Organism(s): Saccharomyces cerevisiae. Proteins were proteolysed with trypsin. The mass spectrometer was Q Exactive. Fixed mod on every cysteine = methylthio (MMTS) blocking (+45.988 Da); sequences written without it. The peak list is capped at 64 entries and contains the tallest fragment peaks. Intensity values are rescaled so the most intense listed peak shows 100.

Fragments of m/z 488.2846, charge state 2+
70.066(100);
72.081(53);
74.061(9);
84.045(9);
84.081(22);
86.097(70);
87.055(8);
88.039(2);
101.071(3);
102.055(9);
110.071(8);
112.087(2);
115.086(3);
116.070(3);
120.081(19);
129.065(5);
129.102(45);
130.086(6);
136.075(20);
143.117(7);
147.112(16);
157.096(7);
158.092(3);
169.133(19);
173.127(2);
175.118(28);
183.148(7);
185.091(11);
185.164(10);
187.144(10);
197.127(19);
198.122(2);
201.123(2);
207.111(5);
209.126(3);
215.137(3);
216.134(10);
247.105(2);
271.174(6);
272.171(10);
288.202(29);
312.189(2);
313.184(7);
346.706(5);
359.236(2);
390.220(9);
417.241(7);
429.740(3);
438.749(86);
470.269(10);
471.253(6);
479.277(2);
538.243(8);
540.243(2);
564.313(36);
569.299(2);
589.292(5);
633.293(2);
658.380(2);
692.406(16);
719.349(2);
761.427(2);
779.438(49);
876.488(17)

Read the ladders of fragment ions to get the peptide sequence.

The precursor ion (m/z 488.2846, charge 2+) has a neutral mass of 974.555 Da.

The y ladder begins at 19.018 (water plus a proton) and is read from the C-terminus:
y1 175.118: +156.100 = R
y2 288.202: +113.084 = L/I
y3 417.241: +129.039 = E
y4 564.313: +147.072 = F
y5 692.406: +128.093 = K
y6 779.438: +87.032 = S
y7 876.488: +97.050 = P
Gap from the last y ion to MH+: 99.07 = V

The assignment is VPSKFELR, and calculation gives its mass as 974.555 Da. Note that the steps do not separate L from I.

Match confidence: near certain, 99%
Explained peaks:
m/z 175.118: y1
m/z 288.202: y2
m/z 417.241: y3
m/z 564.313: y4
m/z 692.406: y5
m/z 346.706: y5²⁺
m/z 779.438: y6
m/z 390.220: y6²⁺
m/z 876.488: y7
m/z 438.749: y7²⁺
m/z 197.127: b2
m/z 158.092: y1-NH3
m/z 271.174: y2-NH3
m/z 761.427: y6-H2O
m/z 429.740: y7-H2O²⁺
m/z 169.133: a2
m/z 479.277: parent-H2O²⁺
m/z 157.096: int. PS-CO
m/z 185.091: int. PS
m/z 198.122: int. SK-H2O
m/z 216.134: int. SK
m/z 313.184: int. PSK
m/z 589.292: int. PSKFE
m/z 70.066: immonium P
m/z 72.081: immonium V
m/z 84.045: immonium E-H2O
m/z 84.081: immonium K-NH3
m/z 86.097: immonium L/I
m/z 102.055: immonium E
m/z 112.087: immonium R-NH3
m/z 120.081: immonium F